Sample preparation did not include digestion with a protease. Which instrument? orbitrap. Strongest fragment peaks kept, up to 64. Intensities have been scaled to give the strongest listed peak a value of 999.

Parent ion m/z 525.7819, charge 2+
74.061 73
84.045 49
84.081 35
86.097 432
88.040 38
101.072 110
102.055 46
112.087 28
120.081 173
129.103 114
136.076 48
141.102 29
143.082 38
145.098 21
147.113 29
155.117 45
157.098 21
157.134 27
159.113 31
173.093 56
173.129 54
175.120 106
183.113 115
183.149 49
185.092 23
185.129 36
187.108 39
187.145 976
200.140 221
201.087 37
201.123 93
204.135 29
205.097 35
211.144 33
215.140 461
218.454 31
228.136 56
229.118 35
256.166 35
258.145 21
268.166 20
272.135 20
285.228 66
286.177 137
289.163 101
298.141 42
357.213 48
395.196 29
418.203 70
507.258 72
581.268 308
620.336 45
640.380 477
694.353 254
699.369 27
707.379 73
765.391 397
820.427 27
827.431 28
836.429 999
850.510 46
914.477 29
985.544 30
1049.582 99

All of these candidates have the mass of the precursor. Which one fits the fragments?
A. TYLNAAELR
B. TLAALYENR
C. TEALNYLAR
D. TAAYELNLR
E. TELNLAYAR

B; TLAALYENR. Matched b and y ions: 1 for A, 10 for B, 1 for C, 2 for D and 2 for E.

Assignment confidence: high, 99%
Peak assignments: a1 at 74.061, imm. E-H2O at 84.045, imm. L/I at 86.097, imm. E at 102.055, imm. R-NH3 at 112.087, imm. Y at 136.076, int AA at 143.082, int LA-CO at 157.134, y1 at 175.120, int LA at 185.129, a2 at 187.145, b2 at 215.140, int LAA at 256.166, b3-H2O at 268.166, y2-NH3 at 272.135, b3 at 286.177, y2 at 289.163, b4 at 357.213, y3 at 418.203, y4 at 581.268, y5 at 694.353, y6 at 765.391, y7 at 836.429